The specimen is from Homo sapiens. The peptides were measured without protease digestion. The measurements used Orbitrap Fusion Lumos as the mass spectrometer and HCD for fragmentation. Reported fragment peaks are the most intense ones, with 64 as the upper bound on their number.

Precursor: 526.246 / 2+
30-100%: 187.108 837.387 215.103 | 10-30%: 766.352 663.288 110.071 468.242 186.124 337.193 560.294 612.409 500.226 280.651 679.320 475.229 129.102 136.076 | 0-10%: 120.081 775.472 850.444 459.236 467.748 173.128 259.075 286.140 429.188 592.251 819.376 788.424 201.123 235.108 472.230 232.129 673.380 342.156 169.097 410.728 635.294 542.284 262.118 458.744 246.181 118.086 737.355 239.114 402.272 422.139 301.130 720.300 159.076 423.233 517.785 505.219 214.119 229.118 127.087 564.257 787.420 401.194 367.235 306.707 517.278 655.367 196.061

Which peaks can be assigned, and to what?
[(118.086, "y1"), (475.229, "y4"), (679.320, "y6"), (766.352, "y7"), (837.387, "y8"), (215.103, "b2"), (286.140, "b3"), (819.376, "y8-H2O"), (187.108, "a2"), (159.076, "int AS"), (301.130, "int HY"), (342.156, "int GFH"), (429.188, "int SGFH"), (505.219, "int GFHY"), (110.071, "imm H"), (120.081, "imm F"), (136.076, "imm Y")]

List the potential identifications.
DVASGFHYGV - near certain, 99%

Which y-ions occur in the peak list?
y1, y4, y6, y7 and y8.

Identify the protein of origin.
Nuclear receptor subfamily 1 group D member 1 (NR1D1, P20393), residues 137 to 146; it is shared, with other genes numbering 1.